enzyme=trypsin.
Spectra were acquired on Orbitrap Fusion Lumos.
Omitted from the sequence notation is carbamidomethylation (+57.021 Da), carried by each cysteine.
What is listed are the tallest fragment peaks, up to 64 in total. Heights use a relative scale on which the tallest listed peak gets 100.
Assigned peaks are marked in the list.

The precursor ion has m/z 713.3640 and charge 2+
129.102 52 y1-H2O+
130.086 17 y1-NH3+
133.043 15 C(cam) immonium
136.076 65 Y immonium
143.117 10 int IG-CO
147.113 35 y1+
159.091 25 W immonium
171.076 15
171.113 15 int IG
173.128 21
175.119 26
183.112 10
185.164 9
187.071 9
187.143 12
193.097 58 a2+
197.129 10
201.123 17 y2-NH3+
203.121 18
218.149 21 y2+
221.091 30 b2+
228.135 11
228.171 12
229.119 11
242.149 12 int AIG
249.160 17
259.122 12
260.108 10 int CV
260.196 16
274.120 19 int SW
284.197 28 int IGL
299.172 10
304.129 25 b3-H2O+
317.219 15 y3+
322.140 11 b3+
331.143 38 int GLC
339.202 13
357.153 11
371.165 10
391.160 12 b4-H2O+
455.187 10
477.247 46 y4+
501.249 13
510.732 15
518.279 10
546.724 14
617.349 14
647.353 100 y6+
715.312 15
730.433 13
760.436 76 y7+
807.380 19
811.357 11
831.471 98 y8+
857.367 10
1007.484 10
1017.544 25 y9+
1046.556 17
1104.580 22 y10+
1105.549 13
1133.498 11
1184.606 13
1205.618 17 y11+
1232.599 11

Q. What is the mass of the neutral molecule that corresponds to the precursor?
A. 1424.713 Da, which is the difference m/z − 1.00728 multiplied by 2.

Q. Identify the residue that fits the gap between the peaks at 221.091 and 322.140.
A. That is a gap of 101.049, so it matches threonine (T) (residue mass 101.048).

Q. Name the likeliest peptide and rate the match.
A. GYTSWAIGLCVAK, probability 0.99

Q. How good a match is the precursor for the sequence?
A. Referenced to the computed m/z of 713.3634, the error is +0.9 ppm.

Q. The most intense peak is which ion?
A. The annotation at m/z 647.353 is y6+, which stands for the last 6 residues (GLCVAK), charge 1+.

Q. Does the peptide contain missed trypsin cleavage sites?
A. Missed cleavages: none.